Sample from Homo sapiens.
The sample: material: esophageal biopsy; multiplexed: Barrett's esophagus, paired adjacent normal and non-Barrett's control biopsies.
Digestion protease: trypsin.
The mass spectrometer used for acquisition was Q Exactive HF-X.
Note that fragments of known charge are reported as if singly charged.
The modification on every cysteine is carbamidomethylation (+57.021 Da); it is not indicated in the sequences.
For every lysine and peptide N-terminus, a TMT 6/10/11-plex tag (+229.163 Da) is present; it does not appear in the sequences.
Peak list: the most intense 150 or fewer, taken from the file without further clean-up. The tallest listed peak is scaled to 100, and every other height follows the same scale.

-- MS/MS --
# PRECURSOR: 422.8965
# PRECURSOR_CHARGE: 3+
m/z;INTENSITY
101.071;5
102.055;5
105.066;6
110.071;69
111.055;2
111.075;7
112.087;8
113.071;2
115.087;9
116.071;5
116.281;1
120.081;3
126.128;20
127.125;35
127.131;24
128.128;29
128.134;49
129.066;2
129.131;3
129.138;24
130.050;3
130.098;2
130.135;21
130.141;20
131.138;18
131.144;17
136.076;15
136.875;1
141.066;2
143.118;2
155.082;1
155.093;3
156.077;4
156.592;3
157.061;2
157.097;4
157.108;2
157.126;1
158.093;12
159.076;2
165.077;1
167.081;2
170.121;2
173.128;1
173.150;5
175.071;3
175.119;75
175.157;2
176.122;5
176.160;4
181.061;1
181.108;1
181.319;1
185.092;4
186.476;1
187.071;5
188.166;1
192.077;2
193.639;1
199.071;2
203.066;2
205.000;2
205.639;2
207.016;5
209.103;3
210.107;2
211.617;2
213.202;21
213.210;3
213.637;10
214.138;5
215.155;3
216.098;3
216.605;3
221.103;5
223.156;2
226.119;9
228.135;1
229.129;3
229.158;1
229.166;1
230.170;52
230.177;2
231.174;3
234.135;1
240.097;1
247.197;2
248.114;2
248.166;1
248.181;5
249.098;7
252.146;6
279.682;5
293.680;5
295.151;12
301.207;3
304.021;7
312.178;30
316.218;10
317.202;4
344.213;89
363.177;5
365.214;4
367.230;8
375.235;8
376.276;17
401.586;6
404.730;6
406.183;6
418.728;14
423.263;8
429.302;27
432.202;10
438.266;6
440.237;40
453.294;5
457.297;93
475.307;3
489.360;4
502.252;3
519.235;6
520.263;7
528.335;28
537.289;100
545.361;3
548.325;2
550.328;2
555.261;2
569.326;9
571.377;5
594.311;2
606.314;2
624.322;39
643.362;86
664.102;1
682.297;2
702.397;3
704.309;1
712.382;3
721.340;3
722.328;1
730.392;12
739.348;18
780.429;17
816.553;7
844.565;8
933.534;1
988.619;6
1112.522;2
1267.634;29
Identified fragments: 175.119 y1 | 312.178 y2 | 156.592 y2^2+ | 440.237 y3 | 537.289 y4 | 624.322 y5 | 739.348 y6 | 344.213 b1 | 457.297 b2 | 528.335 b3 | 643.362 b4 | 730.392 b5 | 157.108 y1-18 | 158.093 y1-17 | 295.151 y2-17 | 520.263 y4-17 | 606.314 y5-18 | 721.340 y6-18 | 722.328 y6-17 | 712.382 b5-18 | 316.218 a1 | 429.302 a2 | 702.397 a5 | 157.097 SP-28 internal | 159.076 AD-28 internal | 167.081 SP-18 internal | 175.071 DS-28 internal | 185.092 SP internal | 187.071 AD internal | 203.066 DS internal | 226.119 PQ internal | 363.177 PQH internal | 101.071 immonium Q | 110.071 immonium H | 112.087 immonium R-17 | 230.170 tag ion | 126.128 reporter | 127.125 reporter | 127.131 reporter | 128.128 reporter | 128.134 reporter | 129.131 reporter | 129.138 reporter | 130.135 reporter | 130.141 reporter | 131.138 reporter | 131.144 reporter | 111.075 immonium H 13C | 176.122 y1 13C | 231.174 tag ion 13C
Ranked matches:
- NLADSPQHR (prob. 0.99)
Mods: only the fixed ones
Calculated mass: 1265.6679 Da
Error: -0.2 ppm
Share of listed intensity explained: 72%
Observed mass: 1265.668 Da
Order taken from the database: none